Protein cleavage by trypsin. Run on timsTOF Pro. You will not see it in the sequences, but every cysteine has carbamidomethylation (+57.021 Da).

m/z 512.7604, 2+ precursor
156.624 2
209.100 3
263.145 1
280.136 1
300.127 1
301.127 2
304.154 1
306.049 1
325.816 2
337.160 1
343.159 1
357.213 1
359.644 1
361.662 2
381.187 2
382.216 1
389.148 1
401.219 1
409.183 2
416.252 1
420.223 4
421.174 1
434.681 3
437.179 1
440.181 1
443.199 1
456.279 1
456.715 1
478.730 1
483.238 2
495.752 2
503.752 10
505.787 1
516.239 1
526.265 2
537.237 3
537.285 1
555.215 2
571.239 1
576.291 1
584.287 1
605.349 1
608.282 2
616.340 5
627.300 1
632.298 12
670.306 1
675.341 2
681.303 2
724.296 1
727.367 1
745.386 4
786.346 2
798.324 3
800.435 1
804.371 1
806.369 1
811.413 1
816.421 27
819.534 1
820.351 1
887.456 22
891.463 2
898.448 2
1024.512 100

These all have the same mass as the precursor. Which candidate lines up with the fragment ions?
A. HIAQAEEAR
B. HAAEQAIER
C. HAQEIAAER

B, namely HAAEQAIER.

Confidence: 0.99
Peaks accounted for: b2 209.100, b3 280.136, a4 381.187, b4 409.183, p-H2O²⁺ 503.752, b5 537.237, b6 608.282, y5 616.340, y6-H2O 727.367, y6 745.386, y7 816.421, y8 887.456, p 1024.512